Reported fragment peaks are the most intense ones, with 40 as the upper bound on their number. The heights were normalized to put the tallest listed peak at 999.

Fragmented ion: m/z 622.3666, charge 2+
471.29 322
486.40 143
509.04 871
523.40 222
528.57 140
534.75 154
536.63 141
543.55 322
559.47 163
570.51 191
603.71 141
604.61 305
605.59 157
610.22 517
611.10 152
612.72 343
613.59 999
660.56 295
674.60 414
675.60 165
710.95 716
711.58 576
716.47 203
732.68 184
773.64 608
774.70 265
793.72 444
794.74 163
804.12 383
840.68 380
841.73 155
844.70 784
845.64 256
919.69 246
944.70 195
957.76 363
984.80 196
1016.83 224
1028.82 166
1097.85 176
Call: ASQLAVDSVIIK
Confidence: 0.99
Alternative assignments: -
Precursor error: +0.2 ppm
Cleavages seen: 8 of 11
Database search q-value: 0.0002
Precursor neutral mass: 1242.719 Da
Order taken from the database: A1-S2, S8-I10
Fragment assignments:
471.29 → b5
543.55 → y10++
559.47 → y5
570.51 → b6
613.59 → prec-H2O++
674.60 → y6
675.60 → y6 isotope
773.64 → y7
774.70 → y7 isotope
844.70 → y8
845.64 → y8 isotope
957.76 → y9
984.80 → b10
1097.85 → b11

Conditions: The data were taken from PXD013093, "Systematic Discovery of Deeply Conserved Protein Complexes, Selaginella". Sample from Selaginella moellendorffii. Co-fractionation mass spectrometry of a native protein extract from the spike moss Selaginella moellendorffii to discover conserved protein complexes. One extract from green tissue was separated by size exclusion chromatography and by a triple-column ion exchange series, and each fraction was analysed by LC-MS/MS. Sample details: run type: fraction series; material: green tissue; extract: native protein extract, size exclusion chromatography; fraction: SEC fraction 06. Proteins were cut into peptides with trypsin. Recorded on Orbitrap Fusion Lumos. Fragments were measured at unit resolution, so match them within 0.5 m/z.